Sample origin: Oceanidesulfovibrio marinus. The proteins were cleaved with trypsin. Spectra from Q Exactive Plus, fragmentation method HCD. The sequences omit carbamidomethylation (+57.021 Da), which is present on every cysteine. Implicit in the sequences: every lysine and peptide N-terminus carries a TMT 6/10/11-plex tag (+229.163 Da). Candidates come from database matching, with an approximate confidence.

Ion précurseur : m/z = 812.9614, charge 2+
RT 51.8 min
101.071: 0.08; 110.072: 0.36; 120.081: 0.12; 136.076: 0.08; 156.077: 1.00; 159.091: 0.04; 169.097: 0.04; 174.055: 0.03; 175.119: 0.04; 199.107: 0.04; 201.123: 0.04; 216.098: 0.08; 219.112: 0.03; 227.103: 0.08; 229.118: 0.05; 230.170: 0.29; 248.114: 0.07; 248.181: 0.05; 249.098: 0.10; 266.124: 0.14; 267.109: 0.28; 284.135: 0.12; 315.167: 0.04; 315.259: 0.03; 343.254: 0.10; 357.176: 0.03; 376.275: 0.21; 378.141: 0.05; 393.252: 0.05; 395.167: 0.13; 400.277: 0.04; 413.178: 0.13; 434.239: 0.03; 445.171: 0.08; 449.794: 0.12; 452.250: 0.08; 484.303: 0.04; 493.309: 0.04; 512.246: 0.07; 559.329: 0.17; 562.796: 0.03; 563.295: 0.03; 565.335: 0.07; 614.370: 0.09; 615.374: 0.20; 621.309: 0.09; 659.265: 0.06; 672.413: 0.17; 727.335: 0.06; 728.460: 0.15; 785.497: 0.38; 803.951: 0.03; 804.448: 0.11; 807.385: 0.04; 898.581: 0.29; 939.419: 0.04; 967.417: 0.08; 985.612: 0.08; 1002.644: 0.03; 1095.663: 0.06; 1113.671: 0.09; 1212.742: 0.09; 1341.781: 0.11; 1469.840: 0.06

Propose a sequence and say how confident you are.
LTDLLISQVEQH
Confidence in the match: near certain
Alternative assignments: none found

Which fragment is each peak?
156.077 [y1+] | 284.135 [y2+] | 413.178 [y3+] | 512.246 [y4+] | 727.335 [y6+] | 343.254 [b1+] | 559.329 [b3+] | 672.413 [b4+] | 785.497 [b5+] | 898.581 [b6+] | 985.612 [b7+] | 1113.671 [b8+] | 1212.742 [b9+] | 1341.781 [b10+] | 1469.840 [b11+] | 266.124 [y2-H2O+] | 267.109 [y2-NH3+] | 395.167 [y3-H2O+] | 1095.663 [b8-H2O+] | 315.259 [a1+] | 803.951 [p-H2O++] | 804.448 [p-NH3++] | 201.123 [internal IS] | 216.098 [internal SQ] | 229.118 [internal DL] | 315.167 [internal SQV] | 357.176 [internal QVE] | 101.071 [Q immonium] | 110.072 [H immonium] | 230.170 [tag ion]

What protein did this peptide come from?
NAD(P)/FAD-dependent oxidoreductase (E8L03_11200, A0ABX6NGR4), residues 462 to 473 (shared; other genes: 1).